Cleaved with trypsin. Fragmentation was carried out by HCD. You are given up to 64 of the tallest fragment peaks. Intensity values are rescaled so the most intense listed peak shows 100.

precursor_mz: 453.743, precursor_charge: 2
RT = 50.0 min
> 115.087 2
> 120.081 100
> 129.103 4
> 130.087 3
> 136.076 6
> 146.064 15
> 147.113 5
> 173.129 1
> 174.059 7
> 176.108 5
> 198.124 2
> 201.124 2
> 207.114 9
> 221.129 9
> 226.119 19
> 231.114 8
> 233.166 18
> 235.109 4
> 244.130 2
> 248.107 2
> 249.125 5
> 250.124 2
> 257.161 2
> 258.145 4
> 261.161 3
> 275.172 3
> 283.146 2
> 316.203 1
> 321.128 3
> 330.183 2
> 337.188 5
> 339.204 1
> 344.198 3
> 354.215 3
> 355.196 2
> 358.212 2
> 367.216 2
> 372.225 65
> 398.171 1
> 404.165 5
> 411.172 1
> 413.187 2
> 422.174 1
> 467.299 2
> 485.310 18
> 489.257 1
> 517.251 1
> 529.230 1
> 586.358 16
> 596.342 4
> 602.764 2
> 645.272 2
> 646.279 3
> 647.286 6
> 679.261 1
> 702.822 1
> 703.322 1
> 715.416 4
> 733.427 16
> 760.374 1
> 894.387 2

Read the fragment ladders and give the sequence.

The precursor has m/z 453.743 and charge 2+, which gives a neutral mass of 905.471 Da.

Stepping through the y ions from the C-terminus, beginning from water plus a proton (19.018):
y1 147.113: +128.095 = K
y2 275.172: +128.059 = Q
y3 372.225: +97.053 = P
y4 485.310: +113.085 = L/I
y5 586.358: +101.048 = T
y6 733.427: +147.069 = F
Going from the last y ion to the whole peptide (MH+): 173.05 = M with the terminal +42.01

b series, N-terminal residue first, counted from a proton (1.007):
b1 174.059: +173.052 = M with the terminal +42.01
b2 321.128: +147.069 = F
b3 422.174: +101.046 = T
b(n) 760.374: +338.200 = residues left unassigned
Taking water and the last b ion from MH+ leaves 128.09 = K

Matched to [+42.0106]-MFTLPQK, 905.468 Da calc. Note that the steps do not separate L from I.

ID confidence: 99%
Peak identities:
120.081,imm. F
129.103,y1-H2O+
130.087,y1-NH3+
146.064,a1+
147.113,y1+
174.059,b1+
198.124,int(PQ-CO)
221.129,int(FT-CO)
226.119,int(PQ)
231.114,int(FT-H2O)
249.125,int(FT)
257.161,y2-H2O+
258.145,y2-NH3+
275.172,y2+
321.128,b2+
339.204,int(LPQ)
354.215,y3-H2O+
355.196,y3-NH3+
358.212,y6-H2O++
367.216,y6++
372.225,y3+
404.165,b3-H2O+
422.174,b3+
467.299,y4-H2O+
485.310,y4+
517.251,b4-H2O+
586.358,y5+
715.416,y6-H2O+
733.427,y6+
760.374,b6+